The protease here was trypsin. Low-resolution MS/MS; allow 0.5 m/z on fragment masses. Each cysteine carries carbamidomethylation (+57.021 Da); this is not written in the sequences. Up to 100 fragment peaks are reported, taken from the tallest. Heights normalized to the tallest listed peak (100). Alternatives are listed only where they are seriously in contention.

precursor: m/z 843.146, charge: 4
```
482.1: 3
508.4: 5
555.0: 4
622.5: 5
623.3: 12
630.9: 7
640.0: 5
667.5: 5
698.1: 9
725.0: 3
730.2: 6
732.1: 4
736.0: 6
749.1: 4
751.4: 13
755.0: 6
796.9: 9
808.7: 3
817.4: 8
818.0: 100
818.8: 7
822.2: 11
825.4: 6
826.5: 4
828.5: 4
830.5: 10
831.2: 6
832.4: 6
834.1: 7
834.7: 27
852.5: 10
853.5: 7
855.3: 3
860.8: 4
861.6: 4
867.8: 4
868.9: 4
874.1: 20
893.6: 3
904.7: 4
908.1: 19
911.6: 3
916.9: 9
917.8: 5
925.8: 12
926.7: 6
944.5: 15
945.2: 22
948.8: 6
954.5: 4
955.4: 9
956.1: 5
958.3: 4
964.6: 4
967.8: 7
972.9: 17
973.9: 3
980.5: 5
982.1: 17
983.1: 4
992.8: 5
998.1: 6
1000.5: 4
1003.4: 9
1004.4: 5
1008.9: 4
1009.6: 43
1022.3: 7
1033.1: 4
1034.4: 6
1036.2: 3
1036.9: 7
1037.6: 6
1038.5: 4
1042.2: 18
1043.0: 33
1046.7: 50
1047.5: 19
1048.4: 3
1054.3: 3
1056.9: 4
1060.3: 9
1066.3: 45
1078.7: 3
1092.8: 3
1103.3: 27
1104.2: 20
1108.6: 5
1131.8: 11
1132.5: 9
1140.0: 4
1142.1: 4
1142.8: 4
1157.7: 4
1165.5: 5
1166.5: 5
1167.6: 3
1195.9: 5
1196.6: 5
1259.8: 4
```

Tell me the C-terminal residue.
The residue is arginine (R).

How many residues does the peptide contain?
It has 28 residues.

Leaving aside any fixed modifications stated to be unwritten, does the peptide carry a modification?
No reportable modification.

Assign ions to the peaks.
{"508.4": "y4", "623.3": "y5 +D", "751.4": "y6 +Q", "852.5": "y7 +T", "980.5": "y8 +Q", "1108.6": "y9 +Q", "1165.5": "y10 +G", "925.8": "b15++", "982.1": "b16++ +L", "1046.7": "b17++ +E", "698.1": "b17+++", "1103.3": "b18++ +L", "1131.8": "b19++ +G", "874.1": "b22+++ +QQT", "1009.6": "b25+++ +QDY", "1066.3": "b27+++ +VA", "972.9": "b16-H2O++", "1166.5": "y10 isotope"}

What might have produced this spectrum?
NHLEWSPTRDPEEEELELGQQTQDYVAR (0.99)

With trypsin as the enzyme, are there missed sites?
The missed-cleavage count is 1, with no cut after R9.